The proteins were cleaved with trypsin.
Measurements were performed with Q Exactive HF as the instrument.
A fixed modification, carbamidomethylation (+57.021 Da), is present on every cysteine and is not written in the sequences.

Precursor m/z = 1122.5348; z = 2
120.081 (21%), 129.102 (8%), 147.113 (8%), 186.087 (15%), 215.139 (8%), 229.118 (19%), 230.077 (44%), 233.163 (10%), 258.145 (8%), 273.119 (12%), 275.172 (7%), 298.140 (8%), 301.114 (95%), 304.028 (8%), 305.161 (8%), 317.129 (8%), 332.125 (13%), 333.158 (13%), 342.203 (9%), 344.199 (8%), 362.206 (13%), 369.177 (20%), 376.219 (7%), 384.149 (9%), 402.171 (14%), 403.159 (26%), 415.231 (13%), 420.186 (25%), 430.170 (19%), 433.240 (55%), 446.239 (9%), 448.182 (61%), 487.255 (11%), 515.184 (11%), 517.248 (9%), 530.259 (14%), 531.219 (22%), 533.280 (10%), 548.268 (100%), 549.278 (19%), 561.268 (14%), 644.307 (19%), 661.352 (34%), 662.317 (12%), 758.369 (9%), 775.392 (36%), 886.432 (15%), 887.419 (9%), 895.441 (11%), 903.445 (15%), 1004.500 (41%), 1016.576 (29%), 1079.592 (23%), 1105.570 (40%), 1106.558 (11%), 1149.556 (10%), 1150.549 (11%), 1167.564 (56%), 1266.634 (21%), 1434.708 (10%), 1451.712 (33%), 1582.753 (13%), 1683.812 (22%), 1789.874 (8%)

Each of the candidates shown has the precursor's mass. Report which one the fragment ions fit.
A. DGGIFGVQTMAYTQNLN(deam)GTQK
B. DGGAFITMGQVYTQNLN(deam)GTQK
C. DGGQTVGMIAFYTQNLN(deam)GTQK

(B)
Matched b and y ions per candidate: 11 for A, 19 for B and 11 for C.

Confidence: 0.99
Peak labels: y5 548.268; b4 301.114; b5 448.182; y10 1167.564; y4 433.240; b3 230.077; y9 1004.500; y7 775.392; y6 661.352; y13 1451.712; a5 420.186; y15 1683.812; y11 1266.634; imm(F) 120.081; b5-H2O 430.170; b7-H2O 644.307; internal LN(deam) 229.118; y8-NH3 886.432; y8 903.445; internal GQ 186.087; y5-H2O 530.259; b6 561.268; internal FIT 362.206; y14 1582.753; internal GGAF 333.158; y4-H2O 415.231; b7 662.317; a4 273.119; y10-H2O isotope 1150.549; y10-H2O 1149.556; y7-NH3 758.369; y1 147.113; internal MGQ 317.129; internal FIT-H2O 344.199; y2-NH3 258.145; y1-H2O 129.102; internal IT 215.139; y2 275.172; y3 376.219